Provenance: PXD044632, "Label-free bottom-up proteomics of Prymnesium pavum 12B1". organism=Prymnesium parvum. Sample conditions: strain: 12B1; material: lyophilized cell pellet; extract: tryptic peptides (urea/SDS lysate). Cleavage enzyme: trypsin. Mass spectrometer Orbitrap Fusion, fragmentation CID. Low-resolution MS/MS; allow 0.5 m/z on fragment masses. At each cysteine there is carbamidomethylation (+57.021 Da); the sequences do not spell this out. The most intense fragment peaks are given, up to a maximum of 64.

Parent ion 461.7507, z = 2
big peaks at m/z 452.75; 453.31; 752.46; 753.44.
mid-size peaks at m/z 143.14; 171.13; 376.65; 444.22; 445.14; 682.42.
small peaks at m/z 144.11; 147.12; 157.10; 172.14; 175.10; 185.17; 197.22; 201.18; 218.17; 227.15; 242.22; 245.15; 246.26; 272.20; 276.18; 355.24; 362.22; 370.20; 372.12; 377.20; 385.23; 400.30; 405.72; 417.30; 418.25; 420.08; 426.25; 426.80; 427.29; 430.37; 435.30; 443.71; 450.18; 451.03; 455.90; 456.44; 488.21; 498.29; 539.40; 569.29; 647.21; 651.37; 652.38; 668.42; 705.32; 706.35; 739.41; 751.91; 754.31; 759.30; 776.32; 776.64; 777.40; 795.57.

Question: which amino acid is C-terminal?
Lysine, symbol K.

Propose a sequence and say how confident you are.
  AVTYNQVK, probability 0.99

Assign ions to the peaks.
143.14  a2
147.12  y1
171.13  b2
272.20  b3
376.65  y6 2+
426.25  y7 2+
435.30  b4
452.75  precursor-H2O 2+
488.21  y4
651.37  y5
652.38  y5 iso1
752.46  y6
753.44  y6 iso1
776.32  b7

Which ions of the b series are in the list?
b2, b3, b4 and b7.

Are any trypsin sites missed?
Zero missed sites.